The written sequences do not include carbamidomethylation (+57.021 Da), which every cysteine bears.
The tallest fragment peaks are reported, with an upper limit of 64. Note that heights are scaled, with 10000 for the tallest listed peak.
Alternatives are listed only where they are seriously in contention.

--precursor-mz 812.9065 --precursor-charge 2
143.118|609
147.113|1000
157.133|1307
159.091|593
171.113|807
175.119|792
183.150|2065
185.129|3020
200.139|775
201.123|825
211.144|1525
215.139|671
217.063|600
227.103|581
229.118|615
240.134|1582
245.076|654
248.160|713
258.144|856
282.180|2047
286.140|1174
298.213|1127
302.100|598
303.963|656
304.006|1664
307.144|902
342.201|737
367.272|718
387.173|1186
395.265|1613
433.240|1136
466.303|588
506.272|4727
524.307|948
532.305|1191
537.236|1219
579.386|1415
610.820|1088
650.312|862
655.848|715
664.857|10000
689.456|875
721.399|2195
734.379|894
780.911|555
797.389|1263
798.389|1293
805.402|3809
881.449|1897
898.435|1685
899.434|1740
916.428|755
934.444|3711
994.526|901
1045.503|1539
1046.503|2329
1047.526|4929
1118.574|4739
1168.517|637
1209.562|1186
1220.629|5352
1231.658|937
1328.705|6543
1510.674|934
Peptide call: GISM(+15.99)PELFLDPAYR
Estimated confidence: firm
Calculated monoisotopic mass: 1623.7967 Da | Matched intensity: 19% | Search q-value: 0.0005 | From protein: Carnitine O-palmitoyltransferase 2, mitochondrial (CPT2, Q2KJB7) | Organism: Bos taurus | Measured neutral mass: 1623.798 Da
Annotated peaks:
* 143.118 = a2
* 171.113 = b2
* 175.119 = y1
* 240.134 = b3-H2O
* 258.144 = b3
* 387.173 = b4-H2O
* 506.272 = y4
* 610.820 = y10++
* 734.379 = y6
* 881.449 = y7
* 994.526 = y8
* 1220.629 = y10
Apparently also in the isolation window: ALLPLALEGTDVGQTK (2+), giving y1 147.113, b2 185.129, y2 248.160, b3 298.213, b4 395.265, y4 433.240, y5 532.305, b6 579.386, y8 805.402, y9 934.444, y10 1047.526, y11 1118.574, y12 1231.658, y13 1328.705

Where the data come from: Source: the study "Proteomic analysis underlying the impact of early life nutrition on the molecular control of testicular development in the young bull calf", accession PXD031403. The sample derives from Bos taurus. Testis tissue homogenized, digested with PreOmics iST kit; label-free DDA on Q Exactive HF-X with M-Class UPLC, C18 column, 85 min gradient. Recorded for this sample: material: testes parenchyma. The enzyme used for digestion was trypsin. The fragmentation method was HCD.